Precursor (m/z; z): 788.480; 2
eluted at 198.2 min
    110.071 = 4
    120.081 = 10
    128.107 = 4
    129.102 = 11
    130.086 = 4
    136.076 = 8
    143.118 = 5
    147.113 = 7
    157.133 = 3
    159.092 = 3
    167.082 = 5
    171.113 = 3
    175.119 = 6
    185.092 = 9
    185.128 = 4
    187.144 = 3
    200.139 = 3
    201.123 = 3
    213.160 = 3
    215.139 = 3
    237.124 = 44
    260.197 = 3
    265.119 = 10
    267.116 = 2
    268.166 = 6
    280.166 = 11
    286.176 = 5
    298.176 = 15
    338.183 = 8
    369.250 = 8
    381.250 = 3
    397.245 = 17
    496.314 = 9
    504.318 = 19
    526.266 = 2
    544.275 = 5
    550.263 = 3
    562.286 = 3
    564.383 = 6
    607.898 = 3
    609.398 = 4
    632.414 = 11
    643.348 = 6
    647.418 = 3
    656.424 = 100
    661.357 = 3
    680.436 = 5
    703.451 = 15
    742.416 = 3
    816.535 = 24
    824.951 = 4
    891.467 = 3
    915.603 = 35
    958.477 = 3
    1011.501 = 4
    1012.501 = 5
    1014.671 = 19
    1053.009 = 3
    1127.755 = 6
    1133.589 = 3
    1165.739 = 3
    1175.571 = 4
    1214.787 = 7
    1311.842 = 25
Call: TYPSLVVLAKPFLK
Certainty: confident
Not ruled out: none
Elemental formula: C78H126N16O18
Theoretical neutral mass: 1574.9436 Da
Share of listed intensity explained: 82%
Bonds covered: 11 of 13
Species: Drosophila melanogaster
Residues whose order the peaks leave open: T1-Y2, P11-F12
Assignments:
147.113: y1
260.197: y2
504.318: y4
632.414: y5
703.451: y6
816.535: y7
915.603: y8
1014.671: y9
1127.755: y10
564.383: y10^2
1214.787: y11
607.898: y11^2
1311.842: y12
656.424: y12^2
265.119: b2
562.286: b5
661.357: b6
129.102: y1-H2O
130.086: y1-NH3
647.418: y12-H2O^2
544.275: b5-H2O
643.348: b6-H2O
742.416: b7-H2O
237.124: a2
157.133: internal-LA-CO
167.082: internal-PS-H2O
185.092: internal-PS
185.128: internal-LA
200.139: internal-AK
201.123: internal-SL
213.160: internal-LV
280.166: internal-PSL-H2O
298.176: internal-PSL
397.245: internal-PSLV
496.314: internal-PSLVV
609.398: internal-PSLVVL
120.081: immonium F
136.076: immonium Y

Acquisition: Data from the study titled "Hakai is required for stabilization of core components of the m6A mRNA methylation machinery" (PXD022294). Species sampled: Drosophila melanogaster. Sample details: strain: S2R+; material: cells; genotype: control knockdown (lacZ dsRNA). Digested with trypsin. Fragmentation: HCD; instrument: Q Exactive Plus.